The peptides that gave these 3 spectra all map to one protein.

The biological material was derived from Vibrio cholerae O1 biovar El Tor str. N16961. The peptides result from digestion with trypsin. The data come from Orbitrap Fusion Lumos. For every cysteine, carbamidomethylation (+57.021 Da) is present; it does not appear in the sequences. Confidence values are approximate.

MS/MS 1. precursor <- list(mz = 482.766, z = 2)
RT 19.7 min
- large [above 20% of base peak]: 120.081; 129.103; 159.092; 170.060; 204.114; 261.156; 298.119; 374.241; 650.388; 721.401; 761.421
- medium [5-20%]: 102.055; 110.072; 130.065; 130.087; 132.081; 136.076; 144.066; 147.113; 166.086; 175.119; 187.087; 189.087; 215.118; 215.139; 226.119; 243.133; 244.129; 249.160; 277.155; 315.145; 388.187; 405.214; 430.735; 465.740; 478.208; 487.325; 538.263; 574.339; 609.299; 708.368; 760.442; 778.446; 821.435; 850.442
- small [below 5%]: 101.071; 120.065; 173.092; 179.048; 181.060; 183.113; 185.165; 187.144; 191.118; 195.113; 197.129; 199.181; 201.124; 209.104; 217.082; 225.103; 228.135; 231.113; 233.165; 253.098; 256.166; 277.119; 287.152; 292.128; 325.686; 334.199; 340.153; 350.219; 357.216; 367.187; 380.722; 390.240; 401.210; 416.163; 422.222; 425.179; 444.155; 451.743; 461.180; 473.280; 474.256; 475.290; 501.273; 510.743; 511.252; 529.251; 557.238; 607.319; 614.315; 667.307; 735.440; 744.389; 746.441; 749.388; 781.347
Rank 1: WQYLINK (confidence 99%)
Ions assigned:
y1 +K 147.11
y2 +N 261.16
y3 +I 374.24
y4 +L 487.33
y5 +Y 650.39
y6 +Q 778.45
b2 +WQ 315.15
b3 +Y 478.21
y1-H2O 129.10
y1-NH3 130.09
y2-NH3 244.13
y3-NH3 357.22
y6-NH3 761.42
b2-NH3 298.12
b3-NH3 461.18
a2 287.15
prec-NH3++ 474.26
internal YLI 390.24
internal QYL 405.21
immonium Q 101.07
immonium Y 136.08
immonium W 159.09

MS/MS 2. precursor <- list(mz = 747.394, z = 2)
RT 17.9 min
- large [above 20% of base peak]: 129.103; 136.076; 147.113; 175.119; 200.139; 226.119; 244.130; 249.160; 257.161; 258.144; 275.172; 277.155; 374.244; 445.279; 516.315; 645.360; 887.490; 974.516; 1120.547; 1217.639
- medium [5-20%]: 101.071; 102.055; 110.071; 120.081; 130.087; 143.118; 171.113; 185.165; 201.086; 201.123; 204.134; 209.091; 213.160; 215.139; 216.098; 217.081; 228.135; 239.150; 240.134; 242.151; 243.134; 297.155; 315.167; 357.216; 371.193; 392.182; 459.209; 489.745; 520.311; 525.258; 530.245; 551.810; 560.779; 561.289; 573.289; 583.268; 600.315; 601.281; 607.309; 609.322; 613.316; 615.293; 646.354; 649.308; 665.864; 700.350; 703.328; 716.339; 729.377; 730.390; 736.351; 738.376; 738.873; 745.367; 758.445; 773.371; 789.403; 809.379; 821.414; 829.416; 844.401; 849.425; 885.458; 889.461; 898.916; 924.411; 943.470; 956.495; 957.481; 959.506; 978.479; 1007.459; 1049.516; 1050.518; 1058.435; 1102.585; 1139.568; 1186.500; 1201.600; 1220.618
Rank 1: YIDKSEIEAAVQK (confidence 99%)
Ions assigned:
y1 +K 147.11
y2 +Q 275.17
y3 +V 374.24
y4 +A 445.28
y5 +A 516.32
y6 +E 645.36
y7 +I 758.45
y8 +E 887.49
y9 +S 974.52
y10++ +K 551.81
y11 +D 1217.64
y11++ 609.32
y12++ +I 665.86
b2 +YI 277.16
b3 +D 392.18
b5 +KS 607.31
b6 +E 736.35
b8 +IE 978.48
b8++ 489.75
b9 +A 1049.52
b9++ 525.26
b10 +A 1120.55
b10++ 560.78
y1-H2O 129.10
y1-NH3 130.09
y2-H2O 257.16
y2-NH3 258.14
y3-NH3 357.22
y9-NH3 957.48
y11-H2O++ 600.32
b11-H2O 1201.60
a2 249.16
internal AV-CO 143.12
internal AV 171.11
internal VQ-CO 200.14
internal EA 201.09
internal EI-CO 215.14
internal SE 217.08
internal VQ 228.14
internal AAV 242.15
internal EI 243.13
internal DK 244.13
internal EAAV 371.19
internal SEIE 459.21
immonium Q 101.07
immonium E 102.06
immonium Y 136.08
b9 M+1 1050.52

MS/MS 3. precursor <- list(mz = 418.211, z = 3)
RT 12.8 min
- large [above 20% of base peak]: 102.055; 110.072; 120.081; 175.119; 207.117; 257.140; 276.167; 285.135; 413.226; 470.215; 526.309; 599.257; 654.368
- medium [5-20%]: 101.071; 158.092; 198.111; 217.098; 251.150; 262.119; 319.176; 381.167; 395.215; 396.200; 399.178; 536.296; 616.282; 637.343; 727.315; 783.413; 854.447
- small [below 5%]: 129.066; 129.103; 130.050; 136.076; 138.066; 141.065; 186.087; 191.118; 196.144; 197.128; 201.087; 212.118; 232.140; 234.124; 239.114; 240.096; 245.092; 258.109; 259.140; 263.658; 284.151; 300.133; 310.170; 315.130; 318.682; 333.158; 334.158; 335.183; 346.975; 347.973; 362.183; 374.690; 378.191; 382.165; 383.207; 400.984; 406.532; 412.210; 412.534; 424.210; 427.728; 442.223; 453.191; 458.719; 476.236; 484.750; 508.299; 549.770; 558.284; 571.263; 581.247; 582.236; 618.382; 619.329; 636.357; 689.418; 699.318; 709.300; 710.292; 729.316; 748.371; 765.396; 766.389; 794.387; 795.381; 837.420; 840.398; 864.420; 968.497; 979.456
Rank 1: HFNAEQIHTR (confidence 99%)
Ions assigned:
y1 +R 175.12
y2 +T 276.17
y3 +H 413.23
y3++ 207.12
y4 +I 526.31
y4++ 263.66
y5 +Q 654.37
y6 +E 783.41
y7 +A 854.45
y7++ 427.73
y8 +N 968.50
y8++ 484.75
y9++ +F 558.28
b2 +HF 285.14
b3 +N 399.18
b4 +A 470.22
b5 +E 599.26
b5++ 300.13
b6 +Q 727.32
b7 +I 840.40
y1-NH3 158.09
y2-NH3 259.14
y3-H2O 395.22
y3-NH3 396.20
y3-H2O++ 198.11
y4-H2O 508.30
y5-H2O 636.36
y5-NH3 637.34
y5-H2O++ 318.68
y5-NH3++ 319.18
y6-H2O 765.40
y6-NH3 766.39
y6-H2O++ 383.21
y7-NH3 837.42
y8-NH3++ 476.24
y9-NH3++ 549.77
b3-H2O 381.17
b4-NH3 453.19
b5-H2O 581.25
b5-NH3 582.24
b6-H2O 709.30
b6-NH3 710.29
a2 257.14
a4 442.22
a5 571.26
a6 699.32
prec-H2O+++ 412.21
prec-NH3+++ 412.53
internal NA 186.09
internal AE 201.09
internal FN-CO 234.12
internal HT 239.11
internal EQ-H2O 240.10
internal IH 251.15
internal EQ 258.11
internal FN 262.12
internal NAE 315.13
internal FNA 333.16
immonium Q 101.07
immonium E 102.06
immonium H 110.07
immonium F 120.08

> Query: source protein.
Macrodomain Ter protein (matP, Q9KS02).

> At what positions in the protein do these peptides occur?
WQYLINK (15-21), YIDKSEIEAAVQK (31-43), HFNAEQIHTR (81-90).

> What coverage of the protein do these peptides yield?
In residues: 30 of 149, or 20%.